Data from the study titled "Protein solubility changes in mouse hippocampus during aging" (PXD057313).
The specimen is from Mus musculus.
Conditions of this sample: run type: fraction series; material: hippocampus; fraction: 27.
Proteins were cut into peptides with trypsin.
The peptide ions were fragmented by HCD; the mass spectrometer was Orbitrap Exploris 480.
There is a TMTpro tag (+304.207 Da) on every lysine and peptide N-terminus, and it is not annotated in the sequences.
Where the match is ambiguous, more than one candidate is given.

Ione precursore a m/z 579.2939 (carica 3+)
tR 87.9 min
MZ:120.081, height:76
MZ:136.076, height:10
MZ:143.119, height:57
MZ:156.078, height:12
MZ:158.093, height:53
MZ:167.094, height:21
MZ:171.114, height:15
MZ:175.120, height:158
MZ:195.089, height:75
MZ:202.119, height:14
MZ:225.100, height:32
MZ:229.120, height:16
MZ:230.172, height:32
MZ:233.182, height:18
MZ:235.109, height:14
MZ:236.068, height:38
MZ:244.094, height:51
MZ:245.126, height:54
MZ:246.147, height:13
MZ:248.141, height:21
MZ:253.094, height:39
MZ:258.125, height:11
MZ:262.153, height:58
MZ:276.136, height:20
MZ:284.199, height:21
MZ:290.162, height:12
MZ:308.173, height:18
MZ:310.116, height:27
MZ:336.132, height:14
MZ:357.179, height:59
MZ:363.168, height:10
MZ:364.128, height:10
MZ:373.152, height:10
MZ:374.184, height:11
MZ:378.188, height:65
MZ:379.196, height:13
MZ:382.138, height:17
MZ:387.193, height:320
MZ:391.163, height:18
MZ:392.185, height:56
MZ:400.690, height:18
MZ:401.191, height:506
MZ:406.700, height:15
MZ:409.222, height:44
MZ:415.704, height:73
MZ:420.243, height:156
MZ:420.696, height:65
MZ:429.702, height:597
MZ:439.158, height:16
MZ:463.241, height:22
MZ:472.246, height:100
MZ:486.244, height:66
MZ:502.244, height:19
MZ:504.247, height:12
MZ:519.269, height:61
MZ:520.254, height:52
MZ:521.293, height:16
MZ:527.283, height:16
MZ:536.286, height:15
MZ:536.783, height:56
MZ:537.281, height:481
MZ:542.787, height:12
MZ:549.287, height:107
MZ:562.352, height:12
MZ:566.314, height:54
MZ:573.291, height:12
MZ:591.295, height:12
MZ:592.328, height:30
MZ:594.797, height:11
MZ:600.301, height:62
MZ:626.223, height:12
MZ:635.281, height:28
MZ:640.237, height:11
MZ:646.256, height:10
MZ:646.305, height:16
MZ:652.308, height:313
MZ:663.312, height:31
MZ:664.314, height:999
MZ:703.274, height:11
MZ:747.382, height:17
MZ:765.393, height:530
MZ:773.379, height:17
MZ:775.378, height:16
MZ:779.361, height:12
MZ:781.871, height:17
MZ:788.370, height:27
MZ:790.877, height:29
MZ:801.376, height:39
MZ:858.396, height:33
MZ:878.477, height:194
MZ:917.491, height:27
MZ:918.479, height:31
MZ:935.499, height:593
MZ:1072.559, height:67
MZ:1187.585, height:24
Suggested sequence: DEDHGILDQFSR [99%]
Elemental formula: C68[13C]7H115N19[15N]2O26 | Precursor mass error: +5.8 ppm | Cleavages seen: 11 of 11 | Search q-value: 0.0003 | From protein: PALM2-AKAP2 fusion protein (Pakap, O54931) | Species: Mus musculus | Observed mass: 1734.860 Da | Order not shown by the fragments: none
Fragment matches: {"175.120": "y1", "262.153": "y2", "409.222": "y3", "537.281": "y4", "652.308": "y5", "765.393": "y6", "878.477": "y7", "935.499": "y8", "1072.559": "y9", "536.783": "y9²⁺", "1187.585": "y10", "420.243": "b1", "549.287": "b2", "664.314": "b3", "801.376": "b4", "401.191": "b4²⁺", "858.396": "b5", "429.702": "b5²⁺", "486.244": "b6²⁺", "542.787": "b7²⁺", "600.301": "b8²⁺", "158.093": "y1-NH3", "245.126": "y2-NH3", "519.269": "y4-H2O", "520.254": "y4-NH3", "635.281": "y5-NH3", "747.382": "y6-H2O", "917.491": "y8-H2O", "918.479": "y8-NH3", "646.305": "b3-H2O", "392.185": "b4-H2O²⁺", "420.696": "b5-H2O²⁺", "591.295": "b8-H2O²⁺", "521.293": "a2", "773.379": "a4", "573.291": "parent-H2O³⁺", "143.119": "internal-GI-CO", "167.094": "internal-HG-CO", "171.114": "internal-GI", "195.089": "internal-HG", "225.100": "internal-DH-CO", "229.120": "internal-LD", "235.109": "internal-FS", "244.094": "internal-DQ", "248.141": "internal-QF-CO", "253.094": "internal-DH", "276.136": "internal-QF", "284.199": "internal-GIL", "308.173": "internal-HGI", "310.116": "internal-DHG", "357.179": "internal-LDQ", "363.168": "internal-QFS", "364.128": "internal-EDH-H2O", "382.138": "internal-EDH", "391.163": "internal-DQF", "439.158": "internal-EDHG", "504.247": "internal-LDQF", "120.081": "imm F"}